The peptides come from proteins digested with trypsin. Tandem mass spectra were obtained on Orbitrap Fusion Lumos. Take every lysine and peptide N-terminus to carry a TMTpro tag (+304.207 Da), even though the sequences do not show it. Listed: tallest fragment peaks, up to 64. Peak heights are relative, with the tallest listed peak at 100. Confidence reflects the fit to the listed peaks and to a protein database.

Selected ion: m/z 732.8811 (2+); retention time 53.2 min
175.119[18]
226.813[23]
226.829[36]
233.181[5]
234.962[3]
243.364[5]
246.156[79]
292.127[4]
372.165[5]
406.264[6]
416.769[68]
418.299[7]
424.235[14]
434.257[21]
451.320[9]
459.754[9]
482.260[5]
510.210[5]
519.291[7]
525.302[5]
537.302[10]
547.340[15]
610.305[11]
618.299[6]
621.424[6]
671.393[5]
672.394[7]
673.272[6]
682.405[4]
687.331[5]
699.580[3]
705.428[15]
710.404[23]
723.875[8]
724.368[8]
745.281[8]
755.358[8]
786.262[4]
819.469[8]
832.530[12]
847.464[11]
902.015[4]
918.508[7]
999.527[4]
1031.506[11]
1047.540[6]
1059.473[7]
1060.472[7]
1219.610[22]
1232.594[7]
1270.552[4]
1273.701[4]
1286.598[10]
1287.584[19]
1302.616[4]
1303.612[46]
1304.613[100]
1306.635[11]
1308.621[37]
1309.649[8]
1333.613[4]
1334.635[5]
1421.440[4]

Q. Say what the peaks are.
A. 175.119 y(1) +R, 246.156 y(2) +A, 618.299 y(5) +AWD, 755.358 y(6) +H, 1031.506 y(8) +IY, 434.257 b(1) +E, 547.340 b(2) +I, 710.404 b(3) +Y, 847.464 b(4) +H, 424.235 b(4)++, 918.508 b(5) +A, 459.754 b(5)++, 1219.610 b(7) +WD, 610.305 b(7)++, 406.264 a(1), 682.405 a(3), 819.469 a(4), 723.875 parent-H2O++, 724.368 parent-NH3++, 372.165 int(YHA), 510.210 int(HAWD)

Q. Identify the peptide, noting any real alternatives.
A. EIYHAWDAR
Chance of being right: 0.99